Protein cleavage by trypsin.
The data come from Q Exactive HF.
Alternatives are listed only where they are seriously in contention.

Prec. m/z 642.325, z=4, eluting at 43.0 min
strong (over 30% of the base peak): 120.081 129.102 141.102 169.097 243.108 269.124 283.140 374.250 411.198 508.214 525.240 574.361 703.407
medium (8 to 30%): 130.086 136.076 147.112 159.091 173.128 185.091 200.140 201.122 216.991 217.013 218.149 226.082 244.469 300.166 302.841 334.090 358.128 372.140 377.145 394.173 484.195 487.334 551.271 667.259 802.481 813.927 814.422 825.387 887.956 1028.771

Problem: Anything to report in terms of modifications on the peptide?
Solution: No, there is none to report.

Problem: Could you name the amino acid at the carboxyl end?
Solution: That is lysine (K).

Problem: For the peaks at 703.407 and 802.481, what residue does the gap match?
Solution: Measured gap 99.074 versus residue mass 99.068: a match to valine (V).

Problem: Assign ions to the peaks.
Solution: 120.081 is immonium F; 129.102 is y1-H2O; 130.086 is y1-NH3; 141.102 is a2; 147.112 is y1; 169.097 is b2; 173.128 is int. SI-CO; 201.122 is int. SI; 243.108 is int. NQ; 269.124 is int. NPG; 283.140 is b3; 374.250 is y3; 394.173 is b4-NH3; 411.198 is b4; 487.334 is y4; 508.214 is b5-NH3; 525.240 is b5; 574.361 is y5; 703.407 is y6; 802.481 is y7; 813.927 is y14²⁺; 814.422 is y14²⁺ isotope

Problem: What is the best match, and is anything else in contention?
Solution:
1. PANQNPGNFANRPQEEVESIARK - 99%

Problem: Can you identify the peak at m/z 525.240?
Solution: For m/z 525.240, the assignment is b5: the first 5 residues (PANQN), charge 1+.

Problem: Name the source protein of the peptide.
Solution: Conidiation-specific protein (Con-10), putative (AFUA_6G03210, Q4WD20, Aspergillus fumigatus), residues 2 to 24.